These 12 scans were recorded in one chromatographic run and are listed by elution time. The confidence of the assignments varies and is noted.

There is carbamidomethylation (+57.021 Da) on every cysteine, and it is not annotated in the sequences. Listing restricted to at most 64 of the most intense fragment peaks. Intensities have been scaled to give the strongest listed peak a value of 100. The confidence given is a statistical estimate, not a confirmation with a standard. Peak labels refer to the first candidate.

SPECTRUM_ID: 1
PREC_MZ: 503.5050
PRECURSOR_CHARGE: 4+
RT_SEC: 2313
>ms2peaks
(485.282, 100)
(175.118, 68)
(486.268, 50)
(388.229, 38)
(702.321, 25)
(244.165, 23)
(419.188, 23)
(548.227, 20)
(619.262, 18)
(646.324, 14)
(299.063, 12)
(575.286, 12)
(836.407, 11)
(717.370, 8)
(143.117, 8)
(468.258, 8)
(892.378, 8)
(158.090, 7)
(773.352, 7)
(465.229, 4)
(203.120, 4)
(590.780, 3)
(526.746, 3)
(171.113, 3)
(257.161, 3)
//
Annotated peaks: y1-NH3 158.090 | y1 175.118 | b8(2+) 526.746 | y5 575.286 | b9(2+) 590.780 | y6 646.324 | y7 717.370
Top candidate: KHLEQCQQQLAASNQAR as its M+1 isotope - fairly high, 90%
Intensity explained: 24% | Residues the ladder does not order: K1-Q8, S13-A16

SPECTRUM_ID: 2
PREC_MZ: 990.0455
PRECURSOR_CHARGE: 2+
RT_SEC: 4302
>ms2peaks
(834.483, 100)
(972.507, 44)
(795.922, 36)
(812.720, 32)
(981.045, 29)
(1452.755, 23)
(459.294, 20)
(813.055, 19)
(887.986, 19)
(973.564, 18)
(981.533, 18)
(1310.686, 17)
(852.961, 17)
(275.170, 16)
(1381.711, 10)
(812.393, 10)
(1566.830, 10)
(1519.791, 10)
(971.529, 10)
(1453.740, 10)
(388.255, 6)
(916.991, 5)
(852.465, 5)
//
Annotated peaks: y3 275.170 | y4 388.255 | y5 459.294 | b17(2+) 795.922 | b18(2+) 852.465 | y19-NH3(2+) 852.961 | b19(2+) 887.986 | y20-NH3(2+) 916.991 | prec-NH3(2+) 981.045 | y14 1310.686 | y15 1381.711 | y16 1452.755 | b16 1519.791
Top candidate: KQGVIAASSGNHGQALALAGK as its M+1 isotope - fairly high, 90%
Intensity explained: 44% | Residues the ladder does not order: K1-I5, S8-L16, G20-K21

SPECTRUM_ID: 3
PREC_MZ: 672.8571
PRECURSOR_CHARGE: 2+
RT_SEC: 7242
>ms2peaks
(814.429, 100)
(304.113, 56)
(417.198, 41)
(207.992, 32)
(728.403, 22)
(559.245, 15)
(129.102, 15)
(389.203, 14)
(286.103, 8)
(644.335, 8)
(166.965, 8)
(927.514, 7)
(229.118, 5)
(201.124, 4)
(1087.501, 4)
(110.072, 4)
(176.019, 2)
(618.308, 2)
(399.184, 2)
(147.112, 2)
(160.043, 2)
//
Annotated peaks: y1-H2O 129.102 | y1 147.112 | internal-DL-CO 201.124 | internal-DL 229.118 | b3-H2O 286.103 | b3 304.113 | a4 389.203 | b4-H2O 399.184 | b4 417.198 | y6 618.308 | y8 814.429 | y9 927.514
Top candidate: STDLIPVEEGVGK as its M+1 isotope - fairly high, 90%
Intensity explained: 72% | Residues the ladder does not order: S1-D3, P6-V7, E8-G12

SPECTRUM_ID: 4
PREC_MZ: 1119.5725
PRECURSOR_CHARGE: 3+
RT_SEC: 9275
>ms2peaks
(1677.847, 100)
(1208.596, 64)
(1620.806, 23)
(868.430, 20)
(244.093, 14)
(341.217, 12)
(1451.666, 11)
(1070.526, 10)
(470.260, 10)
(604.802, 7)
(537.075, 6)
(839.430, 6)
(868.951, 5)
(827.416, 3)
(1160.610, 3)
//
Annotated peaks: b2 244.093 | y15(2+) 839.430 | b15 1451.666 | b17 1677.847
Top candidate: QDGNNQGAQVPGLATLLTGANPASREETLYLR as its M+2 isotope - low, 50% / something else - low, 50%

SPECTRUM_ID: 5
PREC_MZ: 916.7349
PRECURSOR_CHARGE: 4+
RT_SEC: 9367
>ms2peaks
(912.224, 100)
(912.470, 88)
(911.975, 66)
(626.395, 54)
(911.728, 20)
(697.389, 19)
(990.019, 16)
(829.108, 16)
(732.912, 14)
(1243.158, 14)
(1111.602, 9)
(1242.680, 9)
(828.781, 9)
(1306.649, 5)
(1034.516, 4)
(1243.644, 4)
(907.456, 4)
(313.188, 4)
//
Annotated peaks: b3 313.188 | y6 626.395 | y13(2+) 697.389 | y14(2+) 732.912 | y25(3+) 828.781 | y25(3+) iso1 829.108 | prec-H2O(4+) 911.728 | prec-NH3(4+) 911.975 | prec-NH3(4+) iso1 912.224 | prec-NH3(4+) iso2 912.470 | y20(2+) 990.019 | y10 1111.602 | y25(2+) 1242.680
Top candidate: QALLHSDWVQPGTHITAVGADAPGKQELDPALVAR as its M+2 isotope - low, 60% / something else - low, 40%

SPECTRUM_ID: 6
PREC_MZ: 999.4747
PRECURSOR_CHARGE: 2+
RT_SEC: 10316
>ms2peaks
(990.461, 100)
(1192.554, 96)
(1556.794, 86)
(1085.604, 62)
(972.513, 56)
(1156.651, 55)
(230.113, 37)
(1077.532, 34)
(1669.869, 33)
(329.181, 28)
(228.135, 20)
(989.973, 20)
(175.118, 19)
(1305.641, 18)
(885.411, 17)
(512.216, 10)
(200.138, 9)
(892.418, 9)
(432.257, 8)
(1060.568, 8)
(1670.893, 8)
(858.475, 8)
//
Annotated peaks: y1 175.118 | a2 200.138 | b2 228.135 | b4-NH3 512.216 | y14(2+) 885.411 | y7 892.418 | prec-H2O(2+) 989.973 | prec-NH3(2+) 990.461 | y9 1077.532 | y10 1192.554 | y11 1305.641
Top candidate: QVWDYLDGKLTENEMR as its M+1 isotope - fairly high, 90%
Intensity explained: 47% | Residues the ladder does not order: Q1-V2, W3-Y5, G8-K9, L10-M15

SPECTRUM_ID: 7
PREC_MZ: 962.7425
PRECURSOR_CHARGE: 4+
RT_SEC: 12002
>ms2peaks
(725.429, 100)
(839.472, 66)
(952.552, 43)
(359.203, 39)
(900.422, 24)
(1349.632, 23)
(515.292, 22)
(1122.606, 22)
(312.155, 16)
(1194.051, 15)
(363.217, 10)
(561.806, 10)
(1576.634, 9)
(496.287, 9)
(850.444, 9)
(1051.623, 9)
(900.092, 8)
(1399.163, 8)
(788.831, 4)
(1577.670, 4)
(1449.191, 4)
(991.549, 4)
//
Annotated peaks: internal-PVD 312.155 | y3 359.203 | y7(2+) 363.217 | b10(2+) 496.287 | y5 515.292 | b11(2+) 561.806 | y7 725.429 | y8 839.472 | b26(3+) 900.092 | b26(3+) iso1 900.422 | y9 952.552 | y10 1051.623 | b11 1122.606 | b23(2+) 1194.051 | b26(2+) 1349.632 | b27(2+) 1399.163
Top candidate: HGNKGVVSVIMPVEDMPHDAN[+0.9840]GTPVDVVLNPLGVPSR - medium, 70% / something else - very low, 30%

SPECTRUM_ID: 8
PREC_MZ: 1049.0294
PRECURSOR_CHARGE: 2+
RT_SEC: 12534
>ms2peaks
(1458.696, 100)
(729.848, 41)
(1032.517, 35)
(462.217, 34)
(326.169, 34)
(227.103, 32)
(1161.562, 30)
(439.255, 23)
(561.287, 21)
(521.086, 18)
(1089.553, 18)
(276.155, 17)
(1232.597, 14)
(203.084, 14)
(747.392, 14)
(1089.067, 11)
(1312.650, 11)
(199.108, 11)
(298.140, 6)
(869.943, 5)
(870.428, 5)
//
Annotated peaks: y2 276.155 | y17(2+) 870.428 | b15 1458.696
Top candidate: LLESETLSESGSAPGTFLEK as its M+2 isotope - very low, 25% / something else - medium, 75%

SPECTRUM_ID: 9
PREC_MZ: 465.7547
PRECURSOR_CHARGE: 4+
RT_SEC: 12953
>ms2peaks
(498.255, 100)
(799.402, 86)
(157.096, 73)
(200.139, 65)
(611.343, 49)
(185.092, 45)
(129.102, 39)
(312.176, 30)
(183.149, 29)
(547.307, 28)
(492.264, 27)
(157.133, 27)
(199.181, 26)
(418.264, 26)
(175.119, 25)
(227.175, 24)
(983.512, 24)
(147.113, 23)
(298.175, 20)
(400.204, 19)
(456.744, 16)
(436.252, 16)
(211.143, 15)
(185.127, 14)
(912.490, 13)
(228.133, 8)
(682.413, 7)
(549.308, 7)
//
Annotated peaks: y1 175.119 | y7(2+) 456.744 | y8(2+) 492.264 | y3 498.255 | y4 611.343 | y7 912.490 | y8 983.512
Top candidate: HRLQLIDAATELHWR as its M+1 isotope - medium, 70% / something else - very low, 30%

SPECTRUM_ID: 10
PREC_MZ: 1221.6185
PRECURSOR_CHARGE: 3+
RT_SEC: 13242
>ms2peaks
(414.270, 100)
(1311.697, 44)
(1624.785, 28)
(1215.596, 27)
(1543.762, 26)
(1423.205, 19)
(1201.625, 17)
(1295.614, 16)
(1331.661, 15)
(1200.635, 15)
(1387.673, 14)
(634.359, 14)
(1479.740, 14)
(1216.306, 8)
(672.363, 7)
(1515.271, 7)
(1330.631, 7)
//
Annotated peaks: y4 414.270 | y6 634.359 | prec-H2O(3+) 1215.596 | b24(2+) 1295.614 | b26(2+) 1387.673 | b27(2+) 1423.205 | b28(2+) 1479.740 | b29(2+) 1515.271 | b30(2+) 1543.762 | y31-NH3(2+) 1624.785
Top candidate: LAGRAPEQLVSYCGSGVTACHN[+0.9840]LFALALAGYPLGK - low, 40% / LAGRAPEQ[+0.9840]LVSYCGSGVTACHNLFALALAGYPLGK - very low, 15% / something else - low, 45%

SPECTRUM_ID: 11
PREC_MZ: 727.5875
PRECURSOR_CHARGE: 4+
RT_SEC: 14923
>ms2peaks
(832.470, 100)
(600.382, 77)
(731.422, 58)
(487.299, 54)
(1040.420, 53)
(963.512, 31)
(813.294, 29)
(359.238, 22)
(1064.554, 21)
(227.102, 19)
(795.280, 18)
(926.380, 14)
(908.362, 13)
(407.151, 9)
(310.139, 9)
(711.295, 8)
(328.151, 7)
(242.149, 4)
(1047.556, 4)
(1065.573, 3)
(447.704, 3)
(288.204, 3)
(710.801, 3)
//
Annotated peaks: internal-PE 227.102 | internal-IQ 242.149 | y2 288.204 | internal-PET-H2O 310.139 | internal-PET 328.151 | y3 359.238 | b7(2+) 407.151 | y4 487.299 | y5 600.382 | b13-H2O(2+) 710.801 | b13-NH3(2+) 711.295 | y6 731.422 | b7-H2O 795.280 | b7 813.294 | y7 832.470 | b8-H2O 908.362 | b8 926.380 | y8 963.512 | b9 1040.420 | y9 1064.554
Top candidate: MNDHNNSINPETAMATTTMTMIQALR as its M+1 isotope - fairly high, 90%
Intensity explained: 98% | Residues the ladder does not order: M1-S7, P10-T17, L25-R26

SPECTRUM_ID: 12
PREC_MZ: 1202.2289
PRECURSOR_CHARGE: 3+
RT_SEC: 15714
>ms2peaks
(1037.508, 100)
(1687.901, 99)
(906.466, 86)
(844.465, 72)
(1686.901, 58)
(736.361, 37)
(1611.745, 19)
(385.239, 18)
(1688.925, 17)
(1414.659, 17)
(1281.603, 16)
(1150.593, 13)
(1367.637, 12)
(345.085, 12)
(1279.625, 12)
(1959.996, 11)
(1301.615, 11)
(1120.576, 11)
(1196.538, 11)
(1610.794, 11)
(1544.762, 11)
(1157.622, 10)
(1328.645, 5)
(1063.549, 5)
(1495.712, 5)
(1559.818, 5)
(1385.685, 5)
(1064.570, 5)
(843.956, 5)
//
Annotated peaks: y6 736.361 | y8 906.466 | y9 1037.508 | y10 1150.593 | y11 1279.625 | b11 1301.615 | y13 1495.712
Top candidate: ADRQPEFTQIDIETSFLDESEIMGLTESMIR as its M+3 isotope - low, 40% / ADRQPEFTQ[+0.9840]IDIETSFLDESEIMGLTESMIR as its M+2 isotope - very low, 10% / ADRQ[+0.9840]PEFTQIDIETSFLDESEIMGLTESMIR as its M+2 isotope - very low, 10% / something else - low, 40%

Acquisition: The sample is from Pseudomonas putida KT2440. Experimental condition: strain: PaW85 (KT2440 isogenic); material: whole cells; genotype: wild type; medium: M9 glucose + casamino acids; time: mid-log phase. Protein digestion was performed with trypsin. Measured on LTQ Orbitrap XL.